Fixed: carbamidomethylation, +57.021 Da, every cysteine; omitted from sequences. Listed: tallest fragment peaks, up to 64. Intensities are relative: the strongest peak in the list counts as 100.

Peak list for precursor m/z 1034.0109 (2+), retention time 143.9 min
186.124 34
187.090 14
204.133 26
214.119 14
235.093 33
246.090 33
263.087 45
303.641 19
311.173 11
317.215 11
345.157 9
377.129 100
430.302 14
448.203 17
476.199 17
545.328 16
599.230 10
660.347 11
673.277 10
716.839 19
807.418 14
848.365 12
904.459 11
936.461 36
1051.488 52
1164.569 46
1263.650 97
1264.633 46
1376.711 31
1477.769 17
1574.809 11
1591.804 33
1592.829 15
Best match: MMNVNTIVLDEFDDLLGK (99%)
Modifications: none | Monoisotopic mass: 2066.0064 Da | Precursor error: +0.4 ppm | Backbone bonds with an ion: 15 of 17 | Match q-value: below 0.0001 | Species: Streptococcus mutans | Measured neutral mass: 2066.007 Da | Residues whose order the peaks leave open: G17-K18
Fragment annotation: 204.13 y2; 317.22 y3; 430.30 y4; 545.33 y5; 660.35 y6; 807.42 y7; 936.46 y8; 1051.49 y9; 1164.57 y10; 1263.65 y11; 1376.71 y12; 1477.77 y13; 1591.80 y14; 263.09 b2; 377.13 b3; 476.20 b4; 186.12 y2-H2O; 1574.81 y14-NH3; 673.28 b6-H2O; 235.09 a2; 448.20 a4; 214.12 internal NV; 246.09 internal MN; 345.16 internal MNV

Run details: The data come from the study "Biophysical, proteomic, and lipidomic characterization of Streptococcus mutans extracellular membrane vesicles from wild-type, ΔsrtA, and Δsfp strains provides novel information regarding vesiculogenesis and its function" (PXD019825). Organism of origin: Streptococcus mutans serotype C. Sample details: material: cytoplasmic membrane; medium: Terleckyj defined medium; genotype: srtA deletion. Protease: trypsin. Source instrument: Q Exactive HF.